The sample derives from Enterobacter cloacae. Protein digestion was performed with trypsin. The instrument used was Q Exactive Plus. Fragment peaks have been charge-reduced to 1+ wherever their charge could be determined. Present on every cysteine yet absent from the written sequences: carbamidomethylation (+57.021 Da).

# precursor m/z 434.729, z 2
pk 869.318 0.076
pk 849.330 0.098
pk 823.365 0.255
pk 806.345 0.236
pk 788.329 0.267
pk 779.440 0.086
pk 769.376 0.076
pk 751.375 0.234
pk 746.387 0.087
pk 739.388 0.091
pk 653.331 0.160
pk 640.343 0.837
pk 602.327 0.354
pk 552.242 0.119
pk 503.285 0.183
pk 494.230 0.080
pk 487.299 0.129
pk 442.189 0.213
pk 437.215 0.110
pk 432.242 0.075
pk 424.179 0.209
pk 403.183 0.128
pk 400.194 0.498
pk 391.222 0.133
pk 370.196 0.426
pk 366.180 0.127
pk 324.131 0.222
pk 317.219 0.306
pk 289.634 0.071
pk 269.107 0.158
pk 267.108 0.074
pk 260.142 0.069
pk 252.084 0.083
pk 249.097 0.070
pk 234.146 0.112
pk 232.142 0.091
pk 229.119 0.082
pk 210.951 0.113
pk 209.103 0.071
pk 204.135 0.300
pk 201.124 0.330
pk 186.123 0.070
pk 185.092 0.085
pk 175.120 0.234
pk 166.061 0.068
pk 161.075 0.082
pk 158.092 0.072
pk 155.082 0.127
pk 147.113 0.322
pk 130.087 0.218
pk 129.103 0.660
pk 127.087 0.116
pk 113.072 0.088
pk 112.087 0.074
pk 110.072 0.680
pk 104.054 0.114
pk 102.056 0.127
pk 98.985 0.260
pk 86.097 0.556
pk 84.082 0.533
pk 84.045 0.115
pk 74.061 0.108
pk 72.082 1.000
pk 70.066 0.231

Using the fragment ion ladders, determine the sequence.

The uncharged mass of the precursor at m/z 434.729 (2+) is 867.443 Da.

With water plus a proton (19.018) as the starting point, the y ladder from the C-terminus reads:
y1 147.113: +128.095 = K
y2 204.135: +57.022 = G
y3 317.219: +113.084 = L/I
y4 432.242: +115.023 = D
y5 503.285: +71.043 = A
y6 640.343: +137.058 = H
From: last y ion; to: whole peptide (MH+); difference: 228.11 = a gap, perhaps D + L/I, or E + V, or M + P

b ions, from the N-terminus, starting at a proton (1.007):
b2 229.119: +228.112 = a gap, perhaps D + L/I, or E + V, or M + P
b3 366.180: +137.061 = H
b4 437.215: +71.035 = A
b5 552.242: +115.027 = D
Mass difference, last b ion to MH+ minus H2O: 298.20 = residues not identified by this step

Partial sequence: {228.112}HADLGK. Leu and Ile weigh the same, so both are written L.

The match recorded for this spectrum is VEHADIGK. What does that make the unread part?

228.112 Da is VE, whose residues add up to 228.111.
The peptide's calculated mass is 867.445 Da.

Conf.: 99%
Marked peaks: 72.082 immonium V, 84.045 immonium E-H2O, 84.082 immonium K-NH3, 86.097 immonium L/I, 102.056 immonium E, 110.072 immonium H, 129.103 y1-H2O, 130.087 y1-NH3, 147.113 y1, 186.123 y2-H2O, 201.124 a2, 204.135 y2, 209.103 int. HA, 229.119 b2, 249.097 int. EH-H2O, 267.108 int. EH, 317.219 y3, 324.131 int. HAD, 366.180 b3, 432.242 y4, 437.215 b4, 503.285 y5, 552.242 b5, 640.343 y6, 751.375 y7-H2O